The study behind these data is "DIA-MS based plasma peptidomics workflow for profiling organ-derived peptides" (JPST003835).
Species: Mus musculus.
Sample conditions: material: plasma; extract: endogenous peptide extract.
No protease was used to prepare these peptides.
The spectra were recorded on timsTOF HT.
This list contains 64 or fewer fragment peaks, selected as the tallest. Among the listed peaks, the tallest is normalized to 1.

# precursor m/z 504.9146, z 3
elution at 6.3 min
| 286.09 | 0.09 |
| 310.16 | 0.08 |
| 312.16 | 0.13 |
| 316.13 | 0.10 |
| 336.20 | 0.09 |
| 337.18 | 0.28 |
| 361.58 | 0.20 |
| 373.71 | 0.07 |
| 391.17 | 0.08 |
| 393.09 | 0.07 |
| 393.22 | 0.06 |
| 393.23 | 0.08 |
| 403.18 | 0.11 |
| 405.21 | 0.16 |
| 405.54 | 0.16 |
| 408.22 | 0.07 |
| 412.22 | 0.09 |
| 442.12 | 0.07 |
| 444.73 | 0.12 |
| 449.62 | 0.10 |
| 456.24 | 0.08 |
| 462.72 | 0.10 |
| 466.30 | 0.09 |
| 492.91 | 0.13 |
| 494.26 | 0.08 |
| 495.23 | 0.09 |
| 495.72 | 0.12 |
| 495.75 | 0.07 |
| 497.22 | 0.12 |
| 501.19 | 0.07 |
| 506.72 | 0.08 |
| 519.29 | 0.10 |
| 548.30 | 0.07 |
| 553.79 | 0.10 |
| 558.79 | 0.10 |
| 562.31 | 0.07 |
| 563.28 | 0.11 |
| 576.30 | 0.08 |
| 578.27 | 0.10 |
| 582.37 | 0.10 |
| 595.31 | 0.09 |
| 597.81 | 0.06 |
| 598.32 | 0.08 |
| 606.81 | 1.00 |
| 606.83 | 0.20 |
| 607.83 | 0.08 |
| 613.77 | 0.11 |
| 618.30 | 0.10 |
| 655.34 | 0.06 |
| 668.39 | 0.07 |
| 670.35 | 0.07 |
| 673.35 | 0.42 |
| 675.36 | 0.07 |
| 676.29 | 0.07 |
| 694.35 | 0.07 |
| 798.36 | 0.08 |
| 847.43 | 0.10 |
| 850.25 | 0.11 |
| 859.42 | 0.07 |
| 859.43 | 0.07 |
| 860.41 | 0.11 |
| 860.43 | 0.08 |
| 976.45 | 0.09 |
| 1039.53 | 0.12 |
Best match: DGQPGAKGEPGDTGVK (very likely, 90%)
Modified residues: none
Molecular formula: C62H101N19O25
Calculated monoisotopic mass: 1511.7216 Da
Bond coverage: 6 of 15
Protein match: Collagen alpha-1(I) chain (Col1a1, P11087)
Residues: 809-824
Protein's organism: Mus musculus
Order not fixed by the main ion series: D1-Q3, P4-A6, G8-E9, D12-K16
Interpreted peaks: y7++ 337.18, y10++ 494.26, y5+ 519.29, y6+ 576.30, y13-H2O++ 597.81, y13++ 606.81, y7-H2O+ 655.34, y7+ 673.35, y9+ 859.42, b11-H2O+ 976.45